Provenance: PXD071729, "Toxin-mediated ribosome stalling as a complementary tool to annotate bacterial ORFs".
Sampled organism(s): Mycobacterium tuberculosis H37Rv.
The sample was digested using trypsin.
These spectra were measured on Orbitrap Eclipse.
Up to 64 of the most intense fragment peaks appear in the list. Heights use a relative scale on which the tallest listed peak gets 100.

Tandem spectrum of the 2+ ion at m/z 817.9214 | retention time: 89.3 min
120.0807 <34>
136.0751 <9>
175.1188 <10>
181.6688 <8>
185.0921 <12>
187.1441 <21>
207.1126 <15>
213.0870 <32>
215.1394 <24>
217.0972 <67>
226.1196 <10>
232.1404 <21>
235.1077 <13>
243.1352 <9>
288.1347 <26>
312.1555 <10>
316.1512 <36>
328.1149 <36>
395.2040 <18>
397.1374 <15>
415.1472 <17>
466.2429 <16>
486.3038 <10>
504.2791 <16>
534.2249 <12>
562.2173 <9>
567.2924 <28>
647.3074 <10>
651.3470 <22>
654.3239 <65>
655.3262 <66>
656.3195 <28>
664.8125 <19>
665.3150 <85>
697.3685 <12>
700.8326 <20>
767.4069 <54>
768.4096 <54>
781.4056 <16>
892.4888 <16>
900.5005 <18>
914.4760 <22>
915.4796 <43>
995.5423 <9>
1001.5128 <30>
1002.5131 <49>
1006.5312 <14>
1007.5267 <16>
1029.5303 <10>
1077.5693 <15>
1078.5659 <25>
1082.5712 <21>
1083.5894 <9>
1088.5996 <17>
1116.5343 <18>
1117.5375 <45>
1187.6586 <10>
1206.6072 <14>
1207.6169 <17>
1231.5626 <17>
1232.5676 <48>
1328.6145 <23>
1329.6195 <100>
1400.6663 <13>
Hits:
1. SDLLEANGAIFTAQGK, probability 0.90
Modified residues: none
Bonds covered: 7 of 15
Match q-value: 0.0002
Protein match: Malate dehydrogenase (mdh, P9WK13)
Protein's organism: Mycobacterium tuberculosis
Stretches of unproven order: S1-L3, G8-I10, T12-K16
Fragment assignments: {"120.0807": "imm F", "316.1512": "b_3", "504.2791": "y_5", "651.3470": "y_6", "892.4888": "y_9", "1006.5312": "y_10", "1007.5267": "y_10 iso1", "1077.5693": "y_11", "1206.6072": "y_12", "1207.6169": "y_12 iso1"}
Probably mixed in: FSAPDDSFLSTAYGR, charge 2, m/z 817.38; its peaks: y_1 175.1188, y_2 232.1404, b_2 235.1077, y_3 395.2040, y_4 466.2429, y_5 567.2924, y_6 654.3239, y_7 767.4069, y_8 914.4760, y_10 1116.5343, y_11 1231.5626, y_12 1328.6145